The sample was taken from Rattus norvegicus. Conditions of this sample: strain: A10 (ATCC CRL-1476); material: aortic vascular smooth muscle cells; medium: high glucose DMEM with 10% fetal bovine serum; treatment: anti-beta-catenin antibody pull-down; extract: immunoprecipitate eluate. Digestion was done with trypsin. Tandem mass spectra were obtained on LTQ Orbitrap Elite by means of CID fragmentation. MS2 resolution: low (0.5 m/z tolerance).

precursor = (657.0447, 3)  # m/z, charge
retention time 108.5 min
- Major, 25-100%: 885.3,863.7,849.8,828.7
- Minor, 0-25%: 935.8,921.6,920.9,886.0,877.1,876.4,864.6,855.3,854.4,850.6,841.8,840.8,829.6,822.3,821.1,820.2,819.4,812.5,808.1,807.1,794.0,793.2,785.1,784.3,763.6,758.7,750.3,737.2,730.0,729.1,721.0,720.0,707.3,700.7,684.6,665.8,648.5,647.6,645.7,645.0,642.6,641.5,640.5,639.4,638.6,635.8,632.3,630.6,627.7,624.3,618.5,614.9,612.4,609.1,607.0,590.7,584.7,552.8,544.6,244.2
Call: (cam)-KVQSGNINAAKTIADIIR
ID confidence: 0.15
Alternative assignments: KVQSGNINAAKTIAD(cam)IIR, probability 0.10; KVQSGNINAAK(cam)TIADIIR, probability 0.05
Annotated peaks (top candidate): nothing assigned